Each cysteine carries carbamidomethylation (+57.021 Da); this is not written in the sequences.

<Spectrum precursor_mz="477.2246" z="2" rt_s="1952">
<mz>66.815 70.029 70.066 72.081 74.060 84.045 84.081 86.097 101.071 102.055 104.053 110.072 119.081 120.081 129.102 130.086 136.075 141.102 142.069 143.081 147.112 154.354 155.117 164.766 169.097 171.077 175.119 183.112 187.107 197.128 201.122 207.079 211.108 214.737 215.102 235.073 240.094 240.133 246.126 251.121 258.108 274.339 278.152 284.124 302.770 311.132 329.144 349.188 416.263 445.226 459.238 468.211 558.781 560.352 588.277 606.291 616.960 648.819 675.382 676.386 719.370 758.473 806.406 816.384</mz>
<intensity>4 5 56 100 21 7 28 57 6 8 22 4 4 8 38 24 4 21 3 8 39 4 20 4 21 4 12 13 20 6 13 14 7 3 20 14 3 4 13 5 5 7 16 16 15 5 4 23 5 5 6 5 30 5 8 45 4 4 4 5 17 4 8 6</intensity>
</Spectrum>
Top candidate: M(+15.99)SIEQAMK (prob. 0.99)
Modified residues: oxidation on M1 | Formula: C38H68N10O14S2 | Calculated monoisotopic mass: 952.4358 Da | Bonds covered: 6 of 7 | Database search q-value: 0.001 | Protein match: Fat body protein 2 (Fbp2, P54398) | Position in protein: 69-76 | Residues whose order the peaks leave open: E4-Q5
Assignments:
147.112 y(1) +K
278.152 y(2) +M
349.188 y(3) +A
606.291 y(5) +EQ
719.370 y(6) +I
806.406 y(7) +S
235.073 b(2) +M(+15.99)S
129.102 y(1)-H2O
130.086 y(1)-NH3
459.238 y(4)-H2O
588.277 y(5)-H2O
171.077 b(2)-CH4SO
207.079 a(2)
445.226 p-CH4SO++
468.211 p-H2O++
311.132 internal EQA-H2O
329.144 internal EQA
84.045 immonium E-H2O
84.081 immonium K-NH3
86.097 immonium L/I
101.071 immonium Q
102.055 immonium E
104.053 immonium M

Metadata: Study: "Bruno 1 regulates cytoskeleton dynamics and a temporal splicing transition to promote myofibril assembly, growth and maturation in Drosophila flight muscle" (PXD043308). Source organism: Drosophila melanogaster. The study examines how the CELF family RNA-binding protein Bruno 1 (Bru1) controls myofibril assembly, growth and maturation and a developmental splicing transition in Drosophila indirect flight muscle. Whole-proteome label-free mass spectrometry compared control (w1118) and bru1 mutant (bru1M2) flight muscle at 72 h after puparium formation and in 1-day adults, with 4 biological replicates per genotype, alongside mRNA-Seq. Conditions of this sample: material: flight muscle. Protein digestion was performed with trypsin. The instrument was Q Exactive HF, and the fragmentation method was HCD.